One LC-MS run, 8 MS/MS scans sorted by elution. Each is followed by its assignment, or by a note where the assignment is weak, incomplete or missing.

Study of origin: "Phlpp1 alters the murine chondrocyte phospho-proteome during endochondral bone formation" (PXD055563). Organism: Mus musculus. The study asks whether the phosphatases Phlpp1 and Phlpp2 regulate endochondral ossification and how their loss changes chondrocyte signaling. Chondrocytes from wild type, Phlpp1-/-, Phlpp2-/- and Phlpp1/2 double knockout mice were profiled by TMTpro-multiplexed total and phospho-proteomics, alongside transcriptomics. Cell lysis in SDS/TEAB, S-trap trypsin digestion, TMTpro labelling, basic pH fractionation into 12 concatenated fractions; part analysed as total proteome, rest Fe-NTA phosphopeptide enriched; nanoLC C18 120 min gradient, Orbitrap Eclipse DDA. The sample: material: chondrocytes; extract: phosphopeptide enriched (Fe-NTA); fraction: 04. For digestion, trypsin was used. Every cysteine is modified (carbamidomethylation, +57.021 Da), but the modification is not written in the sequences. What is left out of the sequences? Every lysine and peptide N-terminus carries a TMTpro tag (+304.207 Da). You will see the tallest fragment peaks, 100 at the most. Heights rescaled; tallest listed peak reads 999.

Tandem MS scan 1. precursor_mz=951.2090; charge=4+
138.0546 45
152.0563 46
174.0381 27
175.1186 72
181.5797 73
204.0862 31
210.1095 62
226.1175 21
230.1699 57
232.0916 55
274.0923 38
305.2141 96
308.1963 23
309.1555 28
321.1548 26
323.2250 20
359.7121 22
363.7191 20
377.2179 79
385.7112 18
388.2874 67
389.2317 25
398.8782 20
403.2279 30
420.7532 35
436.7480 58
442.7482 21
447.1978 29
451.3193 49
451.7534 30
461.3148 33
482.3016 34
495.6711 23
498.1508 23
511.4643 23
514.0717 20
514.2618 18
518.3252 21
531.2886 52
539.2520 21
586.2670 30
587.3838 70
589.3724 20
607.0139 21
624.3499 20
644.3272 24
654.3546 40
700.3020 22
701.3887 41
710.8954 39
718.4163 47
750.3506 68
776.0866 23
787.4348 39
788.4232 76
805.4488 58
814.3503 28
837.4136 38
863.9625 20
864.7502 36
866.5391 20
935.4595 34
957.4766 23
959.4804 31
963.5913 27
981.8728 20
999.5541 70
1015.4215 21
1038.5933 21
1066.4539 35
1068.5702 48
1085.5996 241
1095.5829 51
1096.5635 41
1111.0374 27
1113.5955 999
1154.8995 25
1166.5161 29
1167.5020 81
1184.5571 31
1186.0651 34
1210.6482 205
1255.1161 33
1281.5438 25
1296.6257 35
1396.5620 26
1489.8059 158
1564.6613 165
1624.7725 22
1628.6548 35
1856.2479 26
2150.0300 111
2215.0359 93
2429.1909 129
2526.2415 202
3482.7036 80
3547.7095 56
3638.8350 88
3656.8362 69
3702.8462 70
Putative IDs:
1. RQESPPNPPIS(ph)PGKPAN(deam)DTNSNNNM(ox)TYR, 45%
2. RQESPPNPPIS(ph)PGKPANDTN(deam)SNNNM(ox)TYR, 40%
3. something else, 15%
Fragment matches under the best match: 175.1186: y1; 305.2141: intact tag; 308.1963: int PPI; 309.1555: int PPN; 321.1548: y2-NH3; 359.7121: b3++; 403.2279: b4++; 442.7482: b5-H2O++; 451.7534: b5++; 461.3148: b1; 586.2670: y4; 587.3838: int PGK; 589.3724: b2; 654.3546: b9++; 700.3020: y5; 701.3887: b3-NH3; 710.8954: b10++; 718.4163: b3; 750.3506: y6-CH4SO; 787.4348: b4-H2O; 788.4232: b4-NH3; 805.4488: b4; 814.3503: y6; 999.5541: b6; 1015.4215: y8; 1038.5933: b14-H3PO4++; 1085.5996: a7; 1095.5829: b7-H2O; 1096.5635: b7-NH3; 1113.5955: b7; 1166.5161: y10-CH4SO; 1210.6482: b8; 1281.5438: y11-CH4SO; 1396.5620: y12-CH4SO; 1489.8059: b11-H3PO4; 1564.6613: y14-CH4SO; 1628.6548: y14; 2215.0359: y17

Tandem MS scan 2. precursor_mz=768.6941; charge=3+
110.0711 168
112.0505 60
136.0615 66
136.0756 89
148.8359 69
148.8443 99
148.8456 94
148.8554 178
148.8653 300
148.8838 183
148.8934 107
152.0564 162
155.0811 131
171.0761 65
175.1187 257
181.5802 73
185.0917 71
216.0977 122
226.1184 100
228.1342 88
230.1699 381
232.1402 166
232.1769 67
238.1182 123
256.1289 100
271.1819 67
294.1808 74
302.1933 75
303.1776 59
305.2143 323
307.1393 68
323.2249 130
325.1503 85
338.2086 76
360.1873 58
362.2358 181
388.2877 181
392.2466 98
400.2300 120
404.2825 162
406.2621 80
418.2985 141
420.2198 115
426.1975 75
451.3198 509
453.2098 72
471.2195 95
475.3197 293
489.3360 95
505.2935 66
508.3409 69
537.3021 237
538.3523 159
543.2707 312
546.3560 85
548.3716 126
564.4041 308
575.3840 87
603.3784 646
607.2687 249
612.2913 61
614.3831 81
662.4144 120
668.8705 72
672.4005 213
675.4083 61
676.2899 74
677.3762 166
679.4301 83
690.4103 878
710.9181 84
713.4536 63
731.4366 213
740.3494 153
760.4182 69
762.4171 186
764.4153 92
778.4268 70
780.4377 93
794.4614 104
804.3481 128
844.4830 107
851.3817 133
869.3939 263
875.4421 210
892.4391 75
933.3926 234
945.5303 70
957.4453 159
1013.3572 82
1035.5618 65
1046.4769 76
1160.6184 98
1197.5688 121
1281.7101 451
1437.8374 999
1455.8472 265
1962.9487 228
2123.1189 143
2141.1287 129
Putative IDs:
1. GIQSPGTSQIEQS(ph)PMM(ox)GR, 50%
2. GIQSPGTSQIEQS(ph)PM(ox)MGR, 45%
Localization is not certain.
Fragment matches under the best match: 175.1187: y1; 181.5802: y3-NH3++; 232.1402: y2; 238.1182: int PGT-H2O; 256.1289: int PGT; 305.2143: intact tag; 362.2358: b1; 471.2195: int PGTSQ; 475.3197: b2; 543.2707: y5-CH4SO; 575.3840: a3; 603.3784: b3; 607.2687: y5; 662.4144: a4; 672.4005: b4-H2O; 676.2899: y6-H3PO4; 690.4103: b4; 804.3481: y7-H3PO4; 844.4830: b6; 933.3926: y8-H3PO4; 945.5303: b7; 1013.3572: y8-H2O; 1046.4769: y9-H3PO4; 1160.6184: b9

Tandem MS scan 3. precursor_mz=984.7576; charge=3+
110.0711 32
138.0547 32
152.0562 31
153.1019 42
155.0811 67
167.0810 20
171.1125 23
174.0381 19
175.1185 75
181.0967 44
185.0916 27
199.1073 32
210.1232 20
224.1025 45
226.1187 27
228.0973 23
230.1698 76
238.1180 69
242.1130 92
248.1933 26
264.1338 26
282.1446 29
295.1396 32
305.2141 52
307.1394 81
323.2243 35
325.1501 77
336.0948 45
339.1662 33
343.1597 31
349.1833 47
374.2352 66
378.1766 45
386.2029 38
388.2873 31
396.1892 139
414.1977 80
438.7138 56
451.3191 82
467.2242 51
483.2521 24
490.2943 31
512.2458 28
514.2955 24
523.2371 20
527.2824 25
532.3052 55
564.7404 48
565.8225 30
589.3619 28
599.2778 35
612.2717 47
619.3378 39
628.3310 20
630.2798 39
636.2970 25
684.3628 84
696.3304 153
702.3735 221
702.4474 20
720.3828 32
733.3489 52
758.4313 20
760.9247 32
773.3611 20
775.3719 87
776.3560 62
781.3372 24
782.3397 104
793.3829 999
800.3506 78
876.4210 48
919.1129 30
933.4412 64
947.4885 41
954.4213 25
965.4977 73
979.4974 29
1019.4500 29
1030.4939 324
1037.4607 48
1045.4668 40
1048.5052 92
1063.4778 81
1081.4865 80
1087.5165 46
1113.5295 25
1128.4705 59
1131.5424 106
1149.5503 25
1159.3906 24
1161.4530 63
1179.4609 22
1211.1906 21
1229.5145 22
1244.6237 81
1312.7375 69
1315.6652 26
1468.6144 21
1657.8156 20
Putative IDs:
1. S(ph)GTSTPTT(ph)PGSTAITPGT(ph)PPSYSSR, 50%
2. S(ph)GTST(ph)PTTPGSTAITPGT(ph)PPSYSSR, 30%
3. S(ph)GTSTPT(ph)TPGSTAITPGT(ph)PPSYSSR, 15%
Localization is not certain.
Fragment matches under the best match: 155.0811: int PG; 167.0810: int PS-H2O; 171.1125: int TP-CO; 175.1185: y1; 181.0967: int TP-H2O; 185.0916: int PS; 199.1073: int TP; 224.1025: int PGS-H2O; 242.1130: int PGS; 264.1338: int PPS-H2O; 282.1446: int PPS; 305.2141: intact tag; 336.0948: int T(ph)PG; 343.1597: int PGST; 349.1833: y3; 414.1977: int PGSTA; 438.7138: y8-H3PO4++; 467.2242: y9-H3PO4++; 512.2458: y4; 527.2824: int PGSTAI; 532.3052: b3-H3PO4; 564.7404: y10++; 599.2778: y5; 612.2717: b3-H2O; 619.3378: b4-H3PO4; 630.2798: b3; 696.3304: y6; 720.3828: b5-H3PO4; 775.3719: y7-H2O; 776.3560: y7-NH3; 793.3829: y7; 800.3506: b5-H2O; 876.4210: y8-H3PO4; 933.4412: y9-H3PO4; 1030.4939: y10-H3PO4; 1128.4705: y10; 1131.5424: y11-H3PO4; 1179.4609: b8-H2O; 1229.5145: y11; 1244.6237: y12-H3PO4; 1315.6652: y13-H3PO4; 1657.8156: y17-H3PO4

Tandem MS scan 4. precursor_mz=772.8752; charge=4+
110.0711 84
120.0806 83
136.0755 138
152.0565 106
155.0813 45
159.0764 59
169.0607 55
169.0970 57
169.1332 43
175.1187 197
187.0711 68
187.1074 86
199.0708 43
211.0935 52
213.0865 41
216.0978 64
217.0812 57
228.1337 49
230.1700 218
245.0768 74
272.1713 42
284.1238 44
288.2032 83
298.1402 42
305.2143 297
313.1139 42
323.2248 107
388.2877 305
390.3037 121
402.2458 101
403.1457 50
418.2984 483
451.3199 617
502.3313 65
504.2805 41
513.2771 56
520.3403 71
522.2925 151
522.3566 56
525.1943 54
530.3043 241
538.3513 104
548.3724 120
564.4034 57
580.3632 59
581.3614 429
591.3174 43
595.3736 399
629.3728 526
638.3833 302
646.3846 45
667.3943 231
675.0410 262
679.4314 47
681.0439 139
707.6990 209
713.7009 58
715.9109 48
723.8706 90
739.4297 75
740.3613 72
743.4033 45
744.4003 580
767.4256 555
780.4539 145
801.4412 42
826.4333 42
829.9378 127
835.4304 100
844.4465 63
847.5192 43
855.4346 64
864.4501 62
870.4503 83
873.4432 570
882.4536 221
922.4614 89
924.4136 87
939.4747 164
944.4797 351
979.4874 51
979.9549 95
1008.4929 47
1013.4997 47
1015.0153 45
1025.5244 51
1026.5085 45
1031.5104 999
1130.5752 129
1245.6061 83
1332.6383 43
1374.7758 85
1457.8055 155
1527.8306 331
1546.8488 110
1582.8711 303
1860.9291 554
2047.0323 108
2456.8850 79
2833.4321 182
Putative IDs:
1. IYGEN(deam)GSKS(ph)MSDVSAEDVQNLR, 90%
Formula: C114[13C]14H209N30[15N]4O49PS | Error: -0.0 ppm
Fragment matches: 136.0755: immonium Y; 159.0764: int SA; 169.0607: int GE-H2O; 169.0970: int VS-H2O; 175.1187: y1; 187.0711: int GE; 187.1074: int VS; 217.0812: int EN(deam)-CO; 228.1337: int VQ; 245.0768: int EN(deam); 288.2032: y2; 305.2143: intact tag; 390.3037: a1; 402.2458: y3; 403.1457: int SAED; 418.2984: b1; 502.3313: int SK-H2O; 513.2771: y4-NH3; 520.3403: int SK; 530.3043: y4; 581.3614: b2; 629.3728: y5; 638.3833: b3; 739.4297: a4; 744.4003: y6; 767.4256: b4; 829.9378: b10-H3PO4++; 855.4346: y7-H2O; 864.4501: b5-H2O; 873.4432: y7; 882.4536: b5; 939.4747: b6; 944.4797: y8; 979.9549: b12++; 1008.4929: b7-H2O; 1013.4997: y9-H2O; 1026.5085: b7; 1031.5104: y9; 1130.5752: y10; 1245.6061: y11; 1332.6383: y12; 1527.8306: b9-H3PO4; 1860.9291: b12-H3PO4; 2047.0323: b14-H3PO4

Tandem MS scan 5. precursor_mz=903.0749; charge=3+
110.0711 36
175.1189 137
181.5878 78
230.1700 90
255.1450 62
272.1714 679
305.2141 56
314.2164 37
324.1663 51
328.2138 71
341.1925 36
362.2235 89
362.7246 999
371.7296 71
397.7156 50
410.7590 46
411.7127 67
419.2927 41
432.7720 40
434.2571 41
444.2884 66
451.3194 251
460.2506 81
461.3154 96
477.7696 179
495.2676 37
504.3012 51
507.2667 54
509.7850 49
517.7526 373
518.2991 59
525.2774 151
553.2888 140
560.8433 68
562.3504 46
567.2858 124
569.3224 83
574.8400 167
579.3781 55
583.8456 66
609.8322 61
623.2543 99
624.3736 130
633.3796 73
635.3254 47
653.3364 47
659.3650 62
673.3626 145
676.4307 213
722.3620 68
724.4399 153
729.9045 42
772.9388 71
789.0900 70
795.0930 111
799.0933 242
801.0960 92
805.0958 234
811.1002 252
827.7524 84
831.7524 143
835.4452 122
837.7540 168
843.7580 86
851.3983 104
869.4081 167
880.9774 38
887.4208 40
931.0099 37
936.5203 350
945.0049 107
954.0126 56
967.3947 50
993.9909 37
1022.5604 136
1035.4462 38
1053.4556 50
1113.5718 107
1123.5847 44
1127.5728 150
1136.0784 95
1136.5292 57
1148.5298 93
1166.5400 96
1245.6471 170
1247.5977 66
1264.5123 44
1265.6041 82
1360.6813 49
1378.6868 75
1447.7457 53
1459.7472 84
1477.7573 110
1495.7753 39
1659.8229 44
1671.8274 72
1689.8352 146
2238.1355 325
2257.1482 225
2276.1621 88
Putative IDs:
1. RPPS(ph)PDVIVLS(ph)DSEQPSS(ph)PR, 95%
Formula: C100[13C]7H179N28[15N]2O45P3 | Error: -0.0 ppm
Fragment matches: 175.1189: y1; 255.1450: y2-NH3; 272.1714: y2; 305.2141: intact tag; 328.2138: b3++; 341.1925: y3-H3PO4; 362.7246: b4-H3PO4++; 411.7127: b4++; 461.3154: b1; 517.7526: b6++; 518.2991: b7-H3PO4++; 525.2774: y5-H3PO4; 567.2858: b7++; 574.8400: b8-H3PO4++; 623.2543: y5; 624.3736: b9-H3PO4++; 653.3364: y6-H3PO4; 673.3626: b9++; 724.4399: b4-H3PO4; 729.9045: b10++; 869.4081: y8-H3PO4; 936.5203: b6-H3PO4; 967.3947: y8; 993.9909: b15-H3PO4++; 1264.5123: y11-H3PO4

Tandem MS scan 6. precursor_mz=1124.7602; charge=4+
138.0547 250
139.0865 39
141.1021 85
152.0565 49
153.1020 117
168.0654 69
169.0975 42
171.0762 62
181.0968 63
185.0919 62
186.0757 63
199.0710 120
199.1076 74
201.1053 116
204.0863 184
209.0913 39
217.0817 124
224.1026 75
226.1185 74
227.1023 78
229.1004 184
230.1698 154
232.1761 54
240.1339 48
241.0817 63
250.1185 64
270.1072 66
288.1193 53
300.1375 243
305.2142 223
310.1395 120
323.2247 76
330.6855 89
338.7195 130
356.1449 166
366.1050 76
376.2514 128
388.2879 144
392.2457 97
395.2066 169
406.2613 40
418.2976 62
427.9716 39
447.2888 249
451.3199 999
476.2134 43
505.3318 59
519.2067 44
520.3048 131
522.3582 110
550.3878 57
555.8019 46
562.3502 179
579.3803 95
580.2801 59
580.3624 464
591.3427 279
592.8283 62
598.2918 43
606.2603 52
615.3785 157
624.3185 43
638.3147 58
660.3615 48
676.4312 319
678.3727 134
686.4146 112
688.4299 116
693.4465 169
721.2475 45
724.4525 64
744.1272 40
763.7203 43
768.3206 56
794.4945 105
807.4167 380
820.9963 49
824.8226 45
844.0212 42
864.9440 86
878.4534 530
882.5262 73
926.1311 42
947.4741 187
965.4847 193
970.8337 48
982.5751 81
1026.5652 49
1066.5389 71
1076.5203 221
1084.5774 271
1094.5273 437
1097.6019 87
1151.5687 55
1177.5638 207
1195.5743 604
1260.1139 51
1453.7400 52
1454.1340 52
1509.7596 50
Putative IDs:
1. SQASEASETPMAAS(ph)VAPST(ph)PEEYLSGPEEDTSTLEK as its M+1 isotope, 20%
2. SQASEASETPMAASVAPS(ph)T(ph)PEEYLSGPEEDTSTLEK as its M+1 isotope, 20%
3. SQASEASETPMAASVAPST(ph)PEEYLS(ph)GPEEDTSTLEK as its M+1 isotope, 10%
4. SQASEASETPMAAS(ph)VAPS(ph)TPEEYLSGPEEDTSTLEK as its M+1 isotope, 10%
5. something else, 40%
Localization is not certain.
Fragment matches under the best match: 141.1021: int AP-CO; 169.0975: int AP; 181.0968: int TP-H2O; 185.0919: int PS; 199.0710: int SE-H2O; 199.1076: int TP; 201.1053: int PM-CO; 209.0913: int PE-H2O; 217.0817: int SE; 227.1023: int PE; 229.1004: int PM; 270.1072: int ASE-H2O; 288.1193: int ASE; 300.1375: int PMA; 305.2142: intact tag; 356.1449: int PEE; 366.1050: int PST(ph); 392.2457: b1; 451.3199: y1; 519.2067: int PEEY; 520.3048: b2; 562.3502: y2-H2O; 580.3624: y2; 591.3427: b3; 660.3615: b4-H2O; 678.3727: b4; 693.4465: y3; 721.2475: int PST(ph)PEE; 794.4945: y4; 807.4167: b5; 878.4534: b6; 947.4741: b7-H2O; 965.4847: b7; 982.5751: y6; 1066.5389: a8; 1076.5203: b8-H2O; 1094.5273: b8; 1097.6019: y7; 1177.5638: b9-H2O; 1195.5743: b9; 1509.7596: y11

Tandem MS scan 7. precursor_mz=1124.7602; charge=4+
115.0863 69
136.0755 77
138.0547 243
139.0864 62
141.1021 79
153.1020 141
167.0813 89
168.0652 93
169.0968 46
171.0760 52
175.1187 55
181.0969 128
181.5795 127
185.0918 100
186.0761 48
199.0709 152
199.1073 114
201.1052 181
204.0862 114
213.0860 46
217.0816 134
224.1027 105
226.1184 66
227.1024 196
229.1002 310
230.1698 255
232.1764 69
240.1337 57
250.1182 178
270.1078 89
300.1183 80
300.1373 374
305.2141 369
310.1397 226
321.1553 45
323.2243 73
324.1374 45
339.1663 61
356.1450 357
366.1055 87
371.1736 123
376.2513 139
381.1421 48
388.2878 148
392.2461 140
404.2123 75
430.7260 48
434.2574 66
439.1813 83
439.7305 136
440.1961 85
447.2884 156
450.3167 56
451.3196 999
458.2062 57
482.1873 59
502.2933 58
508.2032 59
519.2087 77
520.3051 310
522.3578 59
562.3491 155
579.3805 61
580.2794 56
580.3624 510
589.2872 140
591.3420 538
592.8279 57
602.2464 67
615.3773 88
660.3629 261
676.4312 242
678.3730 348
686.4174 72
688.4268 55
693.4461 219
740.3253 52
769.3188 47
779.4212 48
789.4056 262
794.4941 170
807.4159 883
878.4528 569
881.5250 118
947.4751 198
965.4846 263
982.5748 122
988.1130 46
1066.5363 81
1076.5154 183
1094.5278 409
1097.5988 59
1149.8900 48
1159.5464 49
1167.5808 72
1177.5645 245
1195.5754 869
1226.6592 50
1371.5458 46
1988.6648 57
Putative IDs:
1. SQASEASETPMAAS(ph)VAPST(ph)PEEYLSGPEEDTSTLEK as its M+1 isotope, 15%
2. SQASEASETPMAASVAPS(ph)T(ph)PEEYLSGPEEDTSTLEK as its M+1 isotope, 15%
3. SQASEASETPMAASVAPST(ph)PEEYLS(ph)GPEEDTSTLEK as its M+1 isotope, 15%
4. SQASEASETPMAAS(ph)VAPS(ph)TPEEYLSGPEEDTSTLEK as its M+1 isotope, 10%
5. something else, 45%
Localization is not certain.
Fragment matches under the best match: 136.0755: immonium Y; 141.1021: int AP-CO; 167.0813: int PS-H2O; 169.0968: int AP; 181.0969: int TP-H2O; 185.0918: int PS; 199.0709: int SE-H2O; 199.1073: int TP; 201.1052: int PM-CO; 217.0816: int SE; 227.1024: int PE; 229.1002: int PM; 300.1373: int PMA; 305.2141: intact tag; 356.1450: int PEE; 366.1055: int PST(ph); 371.1736: int PMAA; 392.2461: b1; 451.3196: y1; 502.2933: b2-H2O; 519.2087: int PEEY; 520.3051: b2; 562.3491: y2-H2O; 580.3624: y2; 591.3420: b3; 660.3629: b4-H2O; 678.3730: b4; 693.4461: y3; 779.4212: a5; 789.4056: b5-H2O; 794.4941: y4; 807.4159: b5; 878.4528: b6; 881.5250: y5; 947.4751: b7-H2O; 965.4846: b7; 982.5748: y6; 1066.5363: a8; 1076.5154: b8-H2O; 1094.5278: b8; 1097.5988: y7; 1167.5808: a9; 1177.5645: b9-H2O; 1195.5754: b9

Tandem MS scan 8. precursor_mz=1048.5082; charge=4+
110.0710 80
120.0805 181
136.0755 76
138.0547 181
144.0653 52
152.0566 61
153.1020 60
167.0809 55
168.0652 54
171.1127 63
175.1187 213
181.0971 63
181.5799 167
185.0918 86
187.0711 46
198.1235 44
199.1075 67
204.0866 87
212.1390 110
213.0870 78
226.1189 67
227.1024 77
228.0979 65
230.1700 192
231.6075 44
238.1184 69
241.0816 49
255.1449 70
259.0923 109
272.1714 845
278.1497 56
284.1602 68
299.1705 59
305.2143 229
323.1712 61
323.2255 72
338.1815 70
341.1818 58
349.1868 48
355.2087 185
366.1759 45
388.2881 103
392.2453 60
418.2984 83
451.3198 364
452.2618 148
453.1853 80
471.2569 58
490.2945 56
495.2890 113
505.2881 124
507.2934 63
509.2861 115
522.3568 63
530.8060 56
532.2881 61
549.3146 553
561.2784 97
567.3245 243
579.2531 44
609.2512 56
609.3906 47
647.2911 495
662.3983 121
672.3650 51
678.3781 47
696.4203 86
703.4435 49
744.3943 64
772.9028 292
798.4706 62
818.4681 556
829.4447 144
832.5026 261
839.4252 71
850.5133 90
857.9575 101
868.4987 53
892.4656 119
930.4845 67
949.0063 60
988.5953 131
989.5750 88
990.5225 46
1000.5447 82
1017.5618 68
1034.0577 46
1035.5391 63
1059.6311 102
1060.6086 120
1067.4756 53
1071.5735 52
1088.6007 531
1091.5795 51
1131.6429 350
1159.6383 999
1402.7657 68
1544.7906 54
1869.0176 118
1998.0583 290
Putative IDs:
1. RLEDQAAAPSSGGLGS(ph)LTPSAAGSTSS(ph)LAGVGLLPPT(ph)PR, 20%
2. RLEDQAAAPSSGGLGS(ph)LTPSAAGS(ph)TSSLAGVGLLPPT(ph)PR, 20%
3. RLEDQAAAPSSGGLGS(ph)LTPSAAGSTS(ph)SLAGVGLLPPT(ph)PR, 20%
4. RLEDQAAAPSSGGLGS(ph)LTPSAAGST(ph)SSLAGVGLLPPT(ph)PR, 10%
5. something else, 30%
Localization is not certain.
Fragment matches under the best match: 167.0809: int PS-H2O; 171.1127: int GL; 175.1187: y1; 181.0971: int TP-H2O; 185.0918: int PS; 199.1075: int TP; 255.1449: y2-NH3; 272.1714: y2; 305.2143: intact tag; 355.2087: y3-H3PO4; 452.2618: y4-H3PO4; 453.1853: y3; 509.2861: b6++; 549.3146: y5-H3PO4; 647.2911: y5; 662.3983: y6-H3PO4; 672.3650: b10++; 703.4435: b3; 744.3943: b12++; 772.9028: b13++; 818.4681: b4; 829.4447: b14++; 832.5026: y8-H3PO4; 857.9575: b15++; 892.4656: b16-H3PO4++; 930.4845: y8; 949.0063: b17-H3PO4++; 988.5953: y10-H3PO4; 989.5750: a6; 1000.5447: b6-NH3; 1017.5618: b6; 1059.6311: y11-H3PO4; 1060.6086: a7; 1071.5735: b7-NH3; 1088.6007: b7; 1091.5795: b20-H3PO4++; 1131.6429: a8; 1159.6383: b8; 1544.7906: b13; 1998.0583: b18-H3PO4